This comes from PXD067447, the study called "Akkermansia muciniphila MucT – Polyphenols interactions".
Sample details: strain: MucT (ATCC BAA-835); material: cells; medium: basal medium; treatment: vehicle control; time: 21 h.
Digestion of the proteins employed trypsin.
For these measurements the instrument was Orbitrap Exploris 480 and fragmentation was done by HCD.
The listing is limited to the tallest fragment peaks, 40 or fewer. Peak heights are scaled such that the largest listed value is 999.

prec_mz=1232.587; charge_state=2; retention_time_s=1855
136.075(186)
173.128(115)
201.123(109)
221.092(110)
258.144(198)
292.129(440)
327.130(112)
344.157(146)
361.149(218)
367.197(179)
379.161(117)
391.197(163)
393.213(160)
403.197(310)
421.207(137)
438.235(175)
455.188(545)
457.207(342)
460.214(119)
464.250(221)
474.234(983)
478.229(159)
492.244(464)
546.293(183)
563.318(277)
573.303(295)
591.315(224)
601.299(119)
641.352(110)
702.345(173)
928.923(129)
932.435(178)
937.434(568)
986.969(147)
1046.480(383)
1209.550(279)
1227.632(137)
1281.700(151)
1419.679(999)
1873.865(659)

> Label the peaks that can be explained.
y3 367.197
y4 438.235
y5 601.299
y6 702.345
y8 932.435
y9 1046.480
y10 1209.550
y12 1419.679
y16 1873.865
y16++ 937.434
y17++ 986.969
b2 201.123
b3 258.144
b4 421.207
b5 492.244
b6 591.315
y16-NH3++ 928.923
b4-H2O 403.197
b5-H2O 474.234
b6-H2O 573.303
a2 173.128
a4 393.213
a5 464.250
a6 563.318
GY internal 221.092
GYA internal 292.129
PDN internal 327.130
YNT-H2O internal 361.149
YNT internal 379.161
LYN internal 391.197
PDNQ internal 455.188
immonium Y 136.075

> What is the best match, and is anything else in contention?
SIGYAVPDNQPLYNTETYAGYK 0.99

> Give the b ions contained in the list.
b2, b3, b4, b5 and b6.

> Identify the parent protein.
Class II aldolase/adducin family protein (Amuc_1829, B2UN36), residues 244 to 265.

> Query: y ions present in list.
y3, y4, y5, y6, y8, y9, y10, y12, y16 and y17.